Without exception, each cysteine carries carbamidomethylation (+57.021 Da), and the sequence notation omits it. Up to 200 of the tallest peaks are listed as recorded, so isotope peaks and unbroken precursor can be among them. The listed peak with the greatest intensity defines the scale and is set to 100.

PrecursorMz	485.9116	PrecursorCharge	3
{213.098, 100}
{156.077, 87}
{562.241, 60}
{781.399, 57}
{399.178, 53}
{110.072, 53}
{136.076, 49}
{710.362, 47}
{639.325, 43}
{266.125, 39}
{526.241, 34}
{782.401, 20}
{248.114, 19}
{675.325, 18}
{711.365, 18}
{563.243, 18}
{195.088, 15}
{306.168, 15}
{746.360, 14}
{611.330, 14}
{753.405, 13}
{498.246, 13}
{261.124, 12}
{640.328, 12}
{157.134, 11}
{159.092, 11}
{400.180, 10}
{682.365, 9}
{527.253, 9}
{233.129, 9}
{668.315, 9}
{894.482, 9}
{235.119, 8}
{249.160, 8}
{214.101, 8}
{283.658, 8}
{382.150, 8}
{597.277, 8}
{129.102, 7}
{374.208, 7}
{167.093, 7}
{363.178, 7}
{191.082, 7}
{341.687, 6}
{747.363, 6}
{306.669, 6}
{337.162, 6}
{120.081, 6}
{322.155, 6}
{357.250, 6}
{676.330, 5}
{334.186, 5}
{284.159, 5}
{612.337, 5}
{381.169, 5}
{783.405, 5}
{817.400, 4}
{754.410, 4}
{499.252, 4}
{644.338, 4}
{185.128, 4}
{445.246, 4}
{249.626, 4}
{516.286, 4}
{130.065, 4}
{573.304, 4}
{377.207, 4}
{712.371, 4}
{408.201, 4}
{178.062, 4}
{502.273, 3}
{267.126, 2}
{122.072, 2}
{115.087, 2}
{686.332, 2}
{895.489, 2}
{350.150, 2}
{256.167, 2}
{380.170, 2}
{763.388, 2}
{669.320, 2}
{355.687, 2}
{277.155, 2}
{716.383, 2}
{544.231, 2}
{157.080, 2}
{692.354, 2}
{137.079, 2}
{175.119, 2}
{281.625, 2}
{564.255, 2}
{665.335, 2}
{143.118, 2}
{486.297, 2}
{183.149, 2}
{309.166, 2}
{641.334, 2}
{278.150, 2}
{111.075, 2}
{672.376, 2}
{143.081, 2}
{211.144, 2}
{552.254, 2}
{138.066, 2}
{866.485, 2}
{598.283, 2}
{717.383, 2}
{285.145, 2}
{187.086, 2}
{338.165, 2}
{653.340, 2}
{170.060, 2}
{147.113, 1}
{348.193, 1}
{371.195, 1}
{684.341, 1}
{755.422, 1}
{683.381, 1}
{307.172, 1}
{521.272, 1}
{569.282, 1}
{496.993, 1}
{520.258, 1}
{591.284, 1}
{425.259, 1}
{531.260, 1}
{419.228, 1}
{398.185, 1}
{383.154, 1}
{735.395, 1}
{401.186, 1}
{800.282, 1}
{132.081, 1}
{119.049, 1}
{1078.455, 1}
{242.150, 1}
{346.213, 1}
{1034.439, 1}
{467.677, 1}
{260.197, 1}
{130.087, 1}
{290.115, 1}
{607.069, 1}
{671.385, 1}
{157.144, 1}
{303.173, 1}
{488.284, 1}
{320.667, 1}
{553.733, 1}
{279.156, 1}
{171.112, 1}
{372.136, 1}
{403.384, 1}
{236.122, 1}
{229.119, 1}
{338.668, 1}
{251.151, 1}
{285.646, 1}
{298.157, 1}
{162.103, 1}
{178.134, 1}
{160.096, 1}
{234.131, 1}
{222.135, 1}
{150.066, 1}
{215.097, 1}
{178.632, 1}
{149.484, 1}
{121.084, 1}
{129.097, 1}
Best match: GAHPYIAALYWGH
Confidence: 99%
Lower-ranked matches: none
Chemical formula: C71H94N18O16
Theoretical neutral mass: 1454.7095 Da
Precursor error: +2.4 ppm
Intensity explained: 80%
Protein: Coagulation factor XII (F12, P00748)
Location: 382-394
Neutral mass: 1454.713 Da
Residues whose order the peaks leave open: G1-H3
Peak labels: 156.077 (y1+), 213.098 (y2+), 399.178 (y3+), 562.241 (y4+), 281.625 (y4++), 675.325 (y5+), 746.360 (y6+), 817.400 (y7+), 266.125 (b3+), 363.178 (b4+), 526.241 (b5+), 639.325 (b6+), 710.362 (b7+), 355.687 (b7++), 781.399 (b8+), 894.482 (b9+), 138.066 (y1-H2O+), 195.088 (y2-H2O+), 381.169 (y3-H2O+), 544.231 (y4-H2O+), 248.114 (b3-H2O+), 692.354 (b7-H2O+), 763.388 (b8-H2O+), 498.246 (a5+), 611.330 (a6+), 682.365 (a7+), 753.405 (a8+), 866.485 (a9+), 115.087 (int. AA-CO), 143.081 (int. AA), 157.134 (int. IA-CO), 185.128 (int. IA), 233.129 (int. PY-CO), 235.119 (int. HP), 249.160 (int. YI-CO), 256.167 (int. IAA), 261.124 (int. PY), 277.155 (int. YI), 322.155 (int. YW-CO), 348.193 (int. YIA), 350.150 (int. YW), 374.208 (int. PYI), 398.185 (int. HPY), 419.228 (int. YIAA), 445.246 (int. PYIA), 516.286 (int. PYIAA), 520.258 (int. LYWG), 110.072 (immonium H), 136.076 (immonium Y), 159.092 (immonium W), 111.075 (immonium H M+1), 137.079 (immonium Y M+1), 157.080 (y1+ M+1), 160.096 (immonium W M+1), 214.101 (y2+ M+1), 234.131 (int. PY-CO M+1), 236.122 (int. HP M+1), 267.126 (b3+ M+1), 400.180 (y3+ M+1), 401.186 (y3+ M+2), 499.252 (a5+ M+1), 563.243 (y4+ M+1), 612.337 (a6+ M+1), 640.328 (b6+ M+1), 641.334 (b6+ M+2), 676.330 (y5+ M+1), 711.365 (b7+ M+1), 712.371 (b7+ M+2), 747.363 (y6+ M+1), 754.410 (a8+ M+1), 782.401 (b8+ M+1), 783.405 (b8+ M+2), 895.489 (b9+ M+1)

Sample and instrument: The sample comes from Homo sapiens. The fragments were produced by HCD.